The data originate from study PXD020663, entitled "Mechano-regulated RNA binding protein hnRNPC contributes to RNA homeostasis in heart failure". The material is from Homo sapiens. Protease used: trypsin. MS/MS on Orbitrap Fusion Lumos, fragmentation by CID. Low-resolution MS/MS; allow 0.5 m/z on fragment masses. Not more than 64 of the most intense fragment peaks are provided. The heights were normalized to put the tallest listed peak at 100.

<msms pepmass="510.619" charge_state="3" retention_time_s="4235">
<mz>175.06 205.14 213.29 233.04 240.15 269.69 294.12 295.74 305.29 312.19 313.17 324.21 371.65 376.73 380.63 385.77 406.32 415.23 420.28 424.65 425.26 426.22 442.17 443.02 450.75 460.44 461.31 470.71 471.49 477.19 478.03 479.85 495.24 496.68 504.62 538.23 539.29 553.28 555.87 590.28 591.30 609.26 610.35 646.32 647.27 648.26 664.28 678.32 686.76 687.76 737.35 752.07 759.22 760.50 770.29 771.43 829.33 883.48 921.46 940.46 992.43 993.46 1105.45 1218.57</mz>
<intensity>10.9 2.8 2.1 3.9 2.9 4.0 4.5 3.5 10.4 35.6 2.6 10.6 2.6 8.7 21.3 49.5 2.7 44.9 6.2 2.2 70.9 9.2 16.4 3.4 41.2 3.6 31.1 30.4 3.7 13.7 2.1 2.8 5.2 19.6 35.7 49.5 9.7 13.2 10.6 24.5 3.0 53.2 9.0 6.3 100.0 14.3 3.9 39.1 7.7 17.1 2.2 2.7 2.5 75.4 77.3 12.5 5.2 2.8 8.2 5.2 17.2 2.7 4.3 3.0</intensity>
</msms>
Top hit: no reliable match
Precursor neutral mass: 1528.835 Da